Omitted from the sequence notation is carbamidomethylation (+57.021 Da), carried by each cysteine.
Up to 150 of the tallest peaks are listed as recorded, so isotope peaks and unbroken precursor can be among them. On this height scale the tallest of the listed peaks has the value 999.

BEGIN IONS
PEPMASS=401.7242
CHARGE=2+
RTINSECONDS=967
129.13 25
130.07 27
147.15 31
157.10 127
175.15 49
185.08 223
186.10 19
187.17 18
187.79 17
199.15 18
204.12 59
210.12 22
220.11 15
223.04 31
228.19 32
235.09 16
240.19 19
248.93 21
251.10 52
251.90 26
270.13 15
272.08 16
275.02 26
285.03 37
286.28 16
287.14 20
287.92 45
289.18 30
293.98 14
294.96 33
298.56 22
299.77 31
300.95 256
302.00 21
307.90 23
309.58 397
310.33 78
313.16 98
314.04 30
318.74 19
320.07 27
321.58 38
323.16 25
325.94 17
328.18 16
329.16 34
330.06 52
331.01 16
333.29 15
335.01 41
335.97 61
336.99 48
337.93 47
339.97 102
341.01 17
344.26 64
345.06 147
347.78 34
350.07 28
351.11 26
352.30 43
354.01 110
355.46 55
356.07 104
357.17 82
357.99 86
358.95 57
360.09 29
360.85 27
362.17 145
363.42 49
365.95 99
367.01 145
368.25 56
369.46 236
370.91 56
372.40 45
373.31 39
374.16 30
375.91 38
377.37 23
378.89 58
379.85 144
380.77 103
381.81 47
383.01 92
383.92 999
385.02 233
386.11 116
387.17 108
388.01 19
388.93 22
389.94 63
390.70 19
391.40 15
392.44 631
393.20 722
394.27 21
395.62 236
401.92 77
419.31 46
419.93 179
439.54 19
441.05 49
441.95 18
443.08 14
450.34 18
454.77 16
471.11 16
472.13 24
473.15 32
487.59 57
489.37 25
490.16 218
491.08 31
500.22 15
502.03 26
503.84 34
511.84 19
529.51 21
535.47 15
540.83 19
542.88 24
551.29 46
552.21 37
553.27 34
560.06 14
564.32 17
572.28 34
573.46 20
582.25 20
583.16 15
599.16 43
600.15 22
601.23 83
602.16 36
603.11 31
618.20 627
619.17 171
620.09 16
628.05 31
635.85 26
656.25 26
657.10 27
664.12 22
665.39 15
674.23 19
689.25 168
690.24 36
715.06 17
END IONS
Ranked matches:
* LAQQSAGK (confidence 0.99)
Formula: C33H59N11O12 | Error: -0.8 ppm | Share of listed intensity explained: 31% | Cleavages seen: 7 of 7 | Source protein: Alpha-2-macroglobulin (yfhM, P76578) | Position in protein: 58-65 | Protein's organism: Escherichia coli
Explained peaks:
157.10 a2
185.08 b2
204.12 y2
275.02 y3
309.58 y6^2
313.16 b3
345.06 y4-NH3 or y7^2
362.17 y4
392.44 parent-H2O^2
472.13 y5-H2O
490.16 y5
491.08 y5 13C
582.25 b6-NH3
599.16 b6
601.23 y6-NH3
602.16 y6-NH3 13C
618.20 y6
619.17 y6 13C
656.25 b7
689.25 y7
690.24 y7 13C

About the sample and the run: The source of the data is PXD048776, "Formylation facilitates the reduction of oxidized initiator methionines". This one is from Escherichia coli. Conditions of this sample: method: C18 nanoLC, Orbitrap Fusion Lumos, positive mode, DDA CID. The digestion used trypsin. Fragmentation: CID. Expect fragment mass errors of up to 0.5 m/z.